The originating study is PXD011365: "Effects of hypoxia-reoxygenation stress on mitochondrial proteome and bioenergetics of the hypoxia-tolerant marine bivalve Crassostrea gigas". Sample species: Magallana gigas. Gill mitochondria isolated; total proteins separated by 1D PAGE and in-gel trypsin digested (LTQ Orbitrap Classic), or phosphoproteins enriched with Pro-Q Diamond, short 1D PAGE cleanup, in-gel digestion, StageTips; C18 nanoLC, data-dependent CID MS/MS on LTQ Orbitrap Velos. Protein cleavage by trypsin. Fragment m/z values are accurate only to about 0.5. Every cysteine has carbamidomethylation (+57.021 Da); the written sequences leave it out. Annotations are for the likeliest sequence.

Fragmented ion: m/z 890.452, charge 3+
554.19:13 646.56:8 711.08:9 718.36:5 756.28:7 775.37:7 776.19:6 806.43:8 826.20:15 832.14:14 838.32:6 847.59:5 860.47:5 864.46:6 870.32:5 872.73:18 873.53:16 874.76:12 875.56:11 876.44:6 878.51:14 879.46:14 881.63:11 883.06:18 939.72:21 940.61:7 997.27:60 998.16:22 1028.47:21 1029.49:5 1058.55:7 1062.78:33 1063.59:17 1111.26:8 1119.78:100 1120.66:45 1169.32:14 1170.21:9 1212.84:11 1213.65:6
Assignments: 554.19 is y10^2, 646.56 is y12^2, 711.08 is y13^2, 718.36 is b14^2, 826.20 is y15^2, 878.51 is y8-18 or b17-18^2, 883.06 is y16^2, 939.72 is y17^2, 997.27 is y18^2, 1062.78 is y19^2, 1119.78 is y20^2, 1169.32 is y21^2, 1212.84 is y22^2
Possible identities:
* TGSSVNMDLNTEEGQPLRNPAAVIR [99%]
Modifications: none
Chemical formula: C110H185N35O40S
Intensity explained: 51%
Bond coverage: 12 of 24
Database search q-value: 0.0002
From protein: Transmembrane protein 106B (A0A8W8MGX2)
Position in protein: 43-67
Observed mass: 2668.334 Da